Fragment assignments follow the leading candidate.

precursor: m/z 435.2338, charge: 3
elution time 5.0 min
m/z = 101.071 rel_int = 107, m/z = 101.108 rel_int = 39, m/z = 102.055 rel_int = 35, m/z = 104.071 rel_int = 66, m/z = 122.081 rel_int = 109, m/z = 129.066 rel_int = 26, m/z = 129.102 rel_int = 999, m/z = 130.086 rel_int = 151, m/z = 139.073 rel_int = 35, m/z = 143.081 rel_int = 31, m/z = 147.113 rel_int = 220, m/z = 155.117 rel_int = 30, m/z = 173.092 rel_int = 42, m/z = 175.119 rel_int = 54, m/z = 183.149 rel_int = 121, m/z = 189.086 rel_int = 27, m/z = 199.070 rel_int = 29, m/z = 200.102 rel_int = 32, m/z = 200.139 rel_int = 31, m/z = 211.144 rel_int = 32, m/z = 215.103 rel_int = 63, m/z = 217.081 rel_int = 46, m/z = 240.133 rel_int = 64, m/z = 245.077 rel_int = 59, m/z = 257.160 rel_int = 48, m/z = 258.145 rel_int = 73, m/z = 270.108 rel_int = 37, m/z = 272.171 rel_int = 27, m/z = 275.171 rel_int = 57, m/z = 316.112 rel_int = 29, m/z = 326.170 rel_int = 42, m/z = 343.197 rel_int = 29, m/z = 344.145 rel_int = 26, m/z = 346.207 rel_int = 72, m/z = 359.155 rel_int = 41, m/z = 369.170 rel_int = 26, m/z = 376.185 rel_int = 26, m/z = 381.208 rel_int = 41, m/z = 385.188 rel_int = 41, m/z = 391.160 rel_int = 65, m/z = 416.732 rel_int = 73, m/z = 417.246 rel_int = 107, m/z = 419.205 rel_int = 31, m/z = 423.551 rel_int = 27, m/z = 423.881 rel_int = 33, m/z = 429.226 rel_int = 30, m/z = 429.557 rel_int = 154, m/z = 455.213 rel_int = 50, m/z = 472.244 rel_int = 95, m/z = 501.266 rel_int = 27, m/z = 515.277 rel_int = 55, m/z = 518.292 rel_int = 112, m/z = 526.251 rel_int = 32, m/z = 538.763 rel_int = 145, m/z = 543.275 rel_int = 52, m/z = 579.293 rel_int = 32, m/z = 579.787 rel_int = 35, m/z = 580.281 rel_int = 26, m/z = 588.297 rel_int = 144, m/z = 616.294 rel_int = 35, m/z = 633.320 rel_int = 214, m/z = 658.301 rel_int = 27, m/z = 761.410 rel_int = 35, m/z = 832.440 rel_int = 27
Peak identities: y(1) 147.113, y(2) 275.171, y(3) 346.207, y(4) 417.246, y(5) 518.292, y(6) 633.320, y(7) 761.410, y(7)++ 381.208, y(8) 832.440, y(8)++ 416.732, y(10)++ 538.763, y(11)++ 588.297, b(3) 343.197, b(4) 472.244, b(5) 543.275, b(11)++ 579.293, y(1)-H2O 129.102, y(1)-NH3 130.086, y(2)-H2O 257.160, y(2)-NH3 258.145, y(5)-NH3 501.266, y(6)-NH3 616.294, y(11)-NH3++ 579.787, b(2)-NH3 211.144, b(3)-NH3 326.170, b(4)-NH3 455.213, b(5)-NH3 526.251, b(7)-NH3++ 385.188, a(1) 101.108, precursor-H2O+++ 429.226, precursor-NH3+++ 429.557, AA internal 143.081, TA internal 173.092, DT-CO internal 189.086, DT-H2O internal 199.070, AQ internal 200.102, AK internal 200.139, VD internal 215.103, DT internal 217.081, DE internal 245.077, DEA internal 316.112, VDE internal 344.145, DTAA internal 359.155, Imm-Q 101.071, Imm-E 102.055
Candidates:
1. KVDEAKDTAAQK (0.99)
Precursor error: +1.2 ppm | Cleavages seen: 11 of 11 | Protein's organism: Marchantia polymorpha

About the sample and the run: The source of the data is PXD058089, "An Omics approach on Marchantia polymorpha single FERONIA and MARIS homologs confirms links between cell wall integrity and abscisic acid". Species sampled: Marchantia polymorpha. Sample details: run type: fraction series; material: thallus with rhizoids; pooled conditions: Tak-1, Tak-2, Mpfer-1, Mpmri-1; extract: strong cation exchange fractionation; fraction: SCX fraction 6. Protein cleavage by trypsin. Fragmentation was carried out by HCD, with Q Exactive Plus as the instrument.